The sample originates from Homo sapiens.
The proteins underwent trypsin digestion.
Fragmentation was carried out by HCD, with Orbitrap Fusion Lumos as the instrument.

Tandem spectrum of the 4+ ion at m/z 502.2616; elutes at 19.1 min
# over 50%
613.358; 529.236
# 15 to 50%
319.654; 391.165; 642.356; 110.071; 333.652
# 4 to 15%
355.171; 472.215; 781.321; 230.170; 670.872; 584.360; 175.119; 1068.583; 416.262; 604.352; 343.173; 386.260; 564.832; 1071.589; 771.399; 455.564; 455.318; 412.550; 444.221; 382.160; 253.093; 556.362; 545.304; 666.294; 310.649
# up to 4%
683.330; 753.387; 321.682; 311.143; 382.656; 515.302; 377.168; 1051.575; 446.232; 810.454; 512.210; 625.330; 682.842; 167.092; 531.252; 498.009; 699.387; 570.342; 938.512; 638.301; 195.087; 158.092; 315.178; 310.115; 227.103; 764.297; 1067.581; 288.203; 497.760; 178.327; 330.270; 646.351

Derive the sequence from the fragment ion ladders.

At charge 4+, a precursor m/z of 502.2616 gives a neutral mass of 2005.017 Da.

y series, reading in from the C-terminus, initial value water plus a proton (19.018):
y1 175.119: +156.101 = R
y2 288.203: +113.084 = L/I
y3 416.262: +128.059 = Q
y4 545.304: +129.042 = E
y5 642.356: +97.052 = P
y6 771.399: +129.043 = E
Delta (MH+ - last y): 1234.63 = a stretch of undetermined residues

b series from the N-terminal end, starting value H+ (1.007):
b? 343.173: +342.166 = a gap that may be R + W (this step gives no order)
b? 472.215: +129.042 = E
b? 529.236: +57.021 = G
b? 666.294: +137.058 = H
b? 781.321: +115.027 = D

Joining the ladders at b 781.321 and y 771.399: 454.31 = a gap that may be K(+229.16) + P (this step gives no order)

From these steps alone: {342.166}EGHD{454.31}EPEQLR. I and L are not distinguished.

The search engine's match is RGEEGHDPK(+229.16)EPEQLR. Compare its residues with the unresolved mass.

342.166: RGE, 342.165 by calculation
454.31: PK(+229.16), 454.311 by calculation
Its calculated mass is 2005.018 Da, and the precursor gives 2005.017.

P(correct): 99%
What each peak is: 110.071 immonium H, 158.092 y1-NH3, 167.092 int. GH-CO, 175.119 y1, 195.087 int. GH, 227.103 int. EP, 230.170 intact tag, 253.093 int. HD, 288.203 y2, 310.115 int. GHD, 315.178 a3, 321.682 y5++, 333.652 b6++, 343.173 b3, 382.160 b7-H2O++, 391.165 b7++, 412.550 b9+++, 416.262 y3, 444.221 a4, 455.318 int. PK(+229.16), 455.564 b10+++, 472.215 b4, 497.760 precursor-H2O++++, 498.009 precursor-NH3++++, 512.210 b5-NH3, 529.236 b5, 545.304 y4, 564.832 y7++, 570.342 int. DPK(+229.16), 584.360 int. PK(+229.16)E, 604.352 y8-H2O++, 613.358 y8++, 625.330 y5-NH3, 638.301 a6, 642.356 y5, 666.294 b6, 670.872 y9++, 682.842 b10++, 699.387 int. DPK(+229.16)E, 753.387 y6-H2O, 764.297 b7-NH3, 771.399 y6, 781.321 b7, 810.454 int. PK(+229.16)EPE, 938.512 int. PK(+229.16)EPEQ